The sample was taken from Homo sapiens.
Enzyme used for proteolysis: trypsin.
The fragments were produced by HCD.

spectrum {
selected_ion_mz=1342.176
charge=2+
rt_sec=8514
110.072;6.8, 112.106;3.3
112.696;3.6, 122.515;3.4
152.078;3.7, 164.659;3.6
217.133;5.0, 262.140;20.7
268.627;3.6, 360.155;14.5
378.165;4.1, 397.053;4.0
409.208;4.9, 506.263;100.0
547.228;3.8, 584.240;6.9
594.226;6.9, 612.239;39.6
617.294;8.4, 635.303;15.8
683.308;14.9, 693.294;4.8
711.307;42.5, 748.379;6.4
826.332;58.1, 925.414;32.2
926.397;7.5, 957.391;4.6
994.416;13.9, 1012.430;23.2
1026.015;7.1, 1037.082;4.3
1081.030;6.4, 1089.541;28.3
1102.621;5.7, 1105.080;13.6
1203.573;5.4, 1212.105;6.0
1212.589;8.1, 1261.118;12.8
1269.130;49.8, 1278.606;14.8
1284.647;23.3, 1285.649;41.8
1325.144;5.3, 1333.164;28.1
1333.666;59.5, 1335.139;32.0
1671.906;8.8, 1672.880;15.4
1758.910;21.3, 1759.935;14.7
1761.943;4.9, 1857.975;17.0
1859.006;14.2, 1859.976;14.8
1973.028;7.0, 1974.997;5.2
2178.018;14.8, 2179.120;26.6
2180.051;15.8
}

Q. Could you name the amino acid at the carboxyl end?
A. K, that is, lysine.

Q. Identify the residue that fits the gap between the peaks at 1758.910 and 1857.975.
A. They sit 99.065 apart, and that matches valine (V) (residue mass 99.068).

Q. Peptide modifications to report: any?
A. None to report.

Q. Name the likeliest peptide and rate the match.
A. DSSGQHVDVSPTSQRLQLLEPFDK
Probability correct: 99%

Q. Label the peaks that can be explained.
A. y2 (262.14), y3 (409.21), y4 (506.26), y5 (635.30), y6 (748.38), y9 (1102.62), y14 (1671.91), y15 (1758.91), y16 (1857.98), y17 (1973.03), y19(2+) (1105.08), y23(2+) (1284.65), b6 (612.24), b7 (711.31), b8 (826.33), b9 (925.41), b10 (1012.43), b20(2+) (1089.54), b23(2+) (1269.13), y5-H2O (617.29), b6-H2O (594.23), b7-H2O (693.29), b10-H2O (994.42), b20-NH3(2+) (1081.03), a6 (584.24), a7 (683.31), precursor-H2O(2+) (1333.16), precursor-NH3(2+) (1333.67), internal-PFD (360.16), imm(H) (110.07)